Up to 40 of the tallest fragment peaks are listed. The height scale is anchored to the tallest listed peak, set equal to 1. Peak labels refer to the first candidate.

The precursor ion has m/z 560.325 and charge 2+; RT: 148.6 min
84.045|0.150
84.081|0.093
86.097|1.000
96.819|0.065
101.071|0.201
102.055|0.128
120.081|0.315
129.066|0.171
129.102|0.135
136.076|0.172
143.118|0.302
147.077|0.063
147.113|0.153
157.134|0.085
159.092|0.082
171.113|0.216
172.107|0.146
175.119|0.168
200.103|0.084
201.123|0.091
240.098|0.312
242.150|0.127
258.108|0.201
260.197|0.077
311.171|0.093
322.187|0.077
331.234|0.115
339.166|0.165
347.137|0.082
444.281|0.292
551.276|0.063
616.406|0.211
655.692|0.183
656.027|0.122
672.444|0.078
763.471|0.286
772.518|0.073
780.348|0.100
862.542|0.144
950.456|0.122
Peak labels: 147.11 = y1 +K, 260.20 = y2 +L, 331.23 = y3 +A, 616.41 = y6 +SVV, 763.47 = y7 +F, 862.54 = y8 +V, 258.11 = b2 +EQ, 129.10 = y1-H2O, 240.10 = b2-H2O, 339.17 = b3-H2O, 102.06 = a1, 143.12 = VA-CO internal, 171.11 = VA internal, 84.05 = imm(E-H2O), 84.08 = imm(K-NH3), 86.10 = imm(L/I), 101.07 = imm(Q), 120.08 = imm(F)
Ranking:
* EQVFSVVALK 99%
Bonds covered: 6 of 9 | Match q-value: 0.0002 | Order not shown by the fragments: E1-Q2, S5-V7

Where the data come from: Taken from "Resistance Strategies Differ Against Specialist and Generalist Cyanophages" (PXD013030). The sample: organism: Synechococcus; treatment: uninfected. Digestion enzyme: trypsin. Note that the data were acquired on Q Exactive with HCD fragmentation.